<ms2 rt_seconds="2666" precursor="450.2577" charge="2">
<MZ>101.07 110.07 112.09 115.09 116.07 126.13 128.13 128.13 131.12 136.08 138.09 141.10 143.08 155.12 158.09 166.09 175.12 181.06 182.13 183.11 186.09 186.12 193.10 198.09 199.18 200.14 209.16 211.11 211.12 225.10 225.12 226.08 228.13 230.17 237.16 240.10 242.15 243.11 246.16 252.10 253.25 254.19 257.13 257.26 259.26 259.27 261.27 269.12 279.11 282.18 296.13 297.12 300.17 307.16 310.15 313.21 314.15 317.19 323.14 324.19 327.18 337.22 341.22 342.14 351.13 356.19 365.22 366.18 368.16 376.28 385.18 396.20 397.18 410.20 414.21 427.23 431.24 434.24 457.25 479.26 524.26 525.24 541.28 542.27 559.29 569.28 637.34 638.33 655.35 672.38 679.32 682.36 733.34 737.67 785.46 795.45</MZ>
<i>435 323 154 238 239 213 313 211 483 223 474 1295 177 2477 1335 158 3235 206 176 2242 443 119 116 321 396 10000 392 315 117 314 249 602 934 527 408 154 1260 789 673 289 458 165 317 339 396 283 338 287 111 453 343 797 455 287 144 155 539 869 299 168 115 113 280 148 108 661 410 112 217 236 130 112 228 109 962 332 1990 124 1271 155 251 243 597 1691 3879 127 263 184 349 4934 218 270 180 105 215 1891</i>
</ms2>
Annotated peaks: y1 = 175.12, y2 = 246.16, y3 = 317.19, y4 = 431.24, y5 = 559.29, y6 = 672.38, y7 = 785.46, b2 = 228.13, b3 = 341.22, y1-17 = 158.09, y3-17 = 300.17, y4-17 = 414.21, y5-17 = 542.27, y6-17 = 655.35, b2-17 = 211.11, b3-17 = 324.19, a2 = 200.14, internal-AA-28 = 115.09, internal-AA = 143.08, internal-NA = 186.09, internal-LQ = 242.15, internal-QN = 243.11, internal-NAA = 257.13, internal-QNA = 314.15, internal-LQN = 356.19, internal-QNAA = 385.18, internal-LQNA = 427.23, immonium Q = 101.07, immonium R-17 = 112.09
Best hit: NLLQNAAR
Match probability: 0.99
Next best: none close
Modified residues: none; Calculated mass: 898.4985 Da; Mass error: +2.6 ppm; Explained intensity: 60%; Bonds covered: 7 of 7; From protein: Talin (MGAL_10B081162, A0A8B6F0P5); Organism: Mytilus galloprovincialis; Stretches of unproven order: none

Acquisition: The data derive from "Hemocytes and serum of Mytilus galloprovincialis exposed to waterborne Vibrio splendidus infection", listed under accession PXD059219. The origin of the sample is Mytilus galloprovincialis. The sample: run type: fraction series; material: hemocytes; tmt mix: 5 control and 5 Vibrio splendidus infected pools; fraction: high pH fraction 2. Protein digestion was performed with trypsin. Acquisition was done on LTQ Orbitrap Elite.